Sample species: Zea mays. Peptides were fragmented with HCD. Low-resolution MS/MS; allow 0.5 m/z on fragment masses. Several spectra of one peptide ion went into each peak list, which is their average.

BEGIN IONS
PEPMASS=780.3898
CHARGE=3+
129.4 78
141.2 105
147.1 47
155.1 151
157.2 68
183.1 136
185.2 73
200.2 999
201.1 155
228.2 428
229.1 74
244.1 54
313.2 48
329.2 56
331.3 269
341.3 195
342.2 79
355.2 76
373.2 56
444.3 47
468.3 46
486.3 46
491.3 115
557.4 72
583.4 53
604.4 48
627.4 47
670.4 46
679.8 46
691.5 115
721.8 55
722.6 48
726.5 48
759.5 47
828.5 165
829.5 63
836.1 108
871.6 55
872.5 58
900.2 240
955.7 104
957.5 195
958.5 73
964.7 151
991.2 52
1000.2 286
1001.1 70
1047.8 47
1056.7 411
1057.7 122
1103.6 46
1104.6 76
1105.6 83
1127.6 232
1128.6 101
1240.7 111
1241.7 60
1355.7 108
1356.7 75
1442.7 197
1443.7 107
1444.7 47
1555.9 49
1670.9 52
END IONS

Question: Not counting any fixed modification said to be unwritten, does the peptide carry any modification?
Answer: Yes, report carbamidomethylation on C19.

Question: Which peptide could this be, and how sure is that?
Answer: NIIAEGADLSDLAVEHSLC[+57.0215]PSK (almost certain)

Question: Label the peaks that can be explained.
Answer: 147.1 -> y1+, 200.2 -> a2+, 228.2 -> b2+, 331.3 -> y3+, 341.3 -> b3+, 491.3 -> y4+, 604.4 -> y5+, 691.5 -> y6+, 721.8 -> y13++, 828.5 -> y7+, 829.5 -> y7+ iso1, 836.1 -> y15++, 871.6 -> y16++, 900.2 -> y17++, 955.7 -> y18-H2O++, 957.5 -> y8+, 958.5 -> y8+ iso1, 964.7 -> y18++, 991.2 -> y19-H2O++, 1000.2 -> y19++, 1056.7 -> y20++ or y9+, 1127.6 -> y10+, 1128.6 -> y10+ iso1, 1240.7 -> y11+, 1241.7 -> y11+ iso1, 1355.7 -> y12+, 1356.7 -> y12+ iso1, 1442.7 -> y13+, 1443.7 -> y13+ iso1, 1555.9 -> y14+, 1670.9 -> y15+

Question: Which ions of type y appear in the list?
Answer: y1, y3, y4, y5, y6, y7, y8, y10, y11, y12, y13, y14, y15, y16, y17, y18 and y19.

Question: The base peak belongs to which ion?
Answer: The signal at m/z 200.2 corresponds to a2+, namely the first 2 residues (NI), charge 1+, minus CO.

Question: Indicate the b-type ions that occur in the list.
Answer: b2 and b3.